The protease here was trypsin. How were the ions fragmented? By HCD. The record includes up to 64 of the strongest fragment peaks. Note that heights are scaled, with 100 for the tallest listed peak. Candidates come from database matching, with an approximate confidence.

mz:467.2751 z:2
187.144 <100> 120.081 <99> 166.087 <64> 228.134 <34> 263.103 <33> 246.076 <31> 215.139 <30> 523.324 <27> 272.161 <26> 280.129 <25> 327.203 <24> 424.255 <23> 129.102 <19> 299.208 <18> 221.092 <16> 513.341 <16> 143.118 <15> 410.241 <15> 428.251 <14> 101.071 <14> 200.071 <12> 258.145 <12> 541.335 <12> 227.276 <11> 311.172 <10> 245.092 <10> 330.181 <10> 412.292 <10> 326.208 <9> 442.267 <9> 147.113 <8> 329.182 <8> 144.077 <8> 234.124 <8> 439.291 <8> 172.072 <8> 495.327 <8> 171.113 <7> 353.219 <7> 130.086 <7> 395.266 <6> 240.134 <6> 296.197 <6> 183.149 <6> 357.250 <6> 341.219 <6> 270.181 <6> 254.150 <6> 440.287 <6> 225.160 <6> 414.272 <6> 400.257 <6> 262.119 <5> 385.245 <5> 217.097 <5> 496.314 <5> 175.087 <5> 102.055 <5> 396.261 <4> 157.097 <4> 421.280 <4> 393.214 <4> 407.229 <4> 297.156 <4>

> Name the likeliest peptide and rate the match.
TLGIGVINF - 0.99

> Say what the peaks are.
| m/z | ion |
|---|---|
| 120.081 | immonium F |
| 129.102 | internal GV-CO |
| 143.118 | internal LG-CO |
| 157.097 | internal GV |
| 166.087 | y1 |
| 171.113 | internal LG |
| 187.144 | a2 |
| 215.139 | b2 |
| 228.134 | internal IN |
| 254.150 | b3-H2O |
| 262.119 | y2-H2O |
| 263.103 | y2-NH3 |
| 270.181 | internal IGV |
| 272.161 | b3 |
| 280.129 | y2 |
| 327.203 | internal VIN |
| 341.219 | internal LGIG |
| 357.250 | a4 |
| 385.245 | b4 |
| 393.214 | y3 |
| 414.272 | a5 |
| 424.255 | b5-H2O |
| 442.267 | b5 |
| 513.341 | a6 |
| 523.324 | b6-H2O |
| 541.335 | b6 |

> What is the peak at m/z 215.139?
The signal at m/z 215.139 is annotated b2: the first 2 residues (TL), charge 1+.

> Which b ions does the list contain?
b2, b3, b4, b5 and b6.

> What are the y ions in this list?
y1, y2 and y3.